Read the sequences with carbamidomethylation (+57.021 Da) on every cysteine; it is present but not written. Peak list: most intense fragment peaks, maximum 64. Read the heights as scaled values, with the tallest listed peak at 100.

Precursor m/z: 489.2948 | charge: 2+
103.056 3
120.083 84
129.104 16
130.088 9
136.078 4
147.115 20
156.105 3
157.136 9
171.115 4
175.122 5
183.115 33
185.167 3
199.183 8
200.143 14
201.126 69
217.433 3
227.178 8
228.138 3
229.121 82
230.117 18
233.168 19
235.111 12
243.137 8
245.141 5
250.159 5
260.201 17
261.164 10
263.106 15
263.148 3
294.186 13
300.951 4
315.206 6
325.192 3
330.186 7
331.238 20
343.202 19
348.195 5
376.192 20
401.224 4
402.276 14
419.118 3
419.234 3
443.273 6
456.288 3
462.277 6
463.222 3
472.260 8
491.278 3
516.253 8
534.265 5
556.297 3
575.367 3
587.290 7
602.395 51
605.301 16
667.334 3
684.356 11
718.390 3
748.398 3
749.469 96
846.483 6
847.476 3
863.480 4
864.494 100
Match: IDFLSAAIK (confidence 99%)
Modifications: none; Chemical formula: C46H76N10O13; Theoretical neutral mass: 976.5593 Da; Bond coverage: 7 of 8; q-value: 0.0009; Organism: Brochothrix thermosphacta
What each peak is: 120.083 is imm. F, 129.104 is y1-H2O, 130.088 is y1-NH3, 147.115 is y1, 201.126 is a2, 229.121 is b2, 230.117 is int SAA, 233.168 is int FL-CO, 235.111 is int DF-CO, 260.201 is y2, 261.164 is int FL, 263.106 is int DF, 331.238 is y3, 343.202 is int LSAA, 348.195 is a3, 376.192 is b3, 402.276 is y4, 419.234 is int FLSA, 463.222 is int DFLS, 602.395 is y6, 718.390 is b7, 749.469 is y7, 846.483 is y8-H2O, 847.476 is y8-NH3, 864.494 is y8

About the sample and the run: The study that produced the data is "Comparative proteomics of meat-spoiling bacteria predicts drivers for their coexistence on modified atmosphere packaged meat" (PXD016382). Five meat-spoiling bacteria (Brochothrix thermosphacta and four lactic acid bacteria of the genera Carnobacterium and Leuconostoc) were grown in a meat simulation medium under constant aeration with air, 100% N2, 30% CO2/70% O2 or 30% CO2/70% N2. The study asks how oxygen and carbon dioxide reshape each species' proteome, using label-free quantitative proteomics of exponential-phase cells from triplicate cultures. Experimental condition: material: bacterial cells; medium: meat simulation medium; time: exponential growth phase. For digestion, trypsin was used. Fragmentation by HCD; spectra measured on Q Exactive HF-X.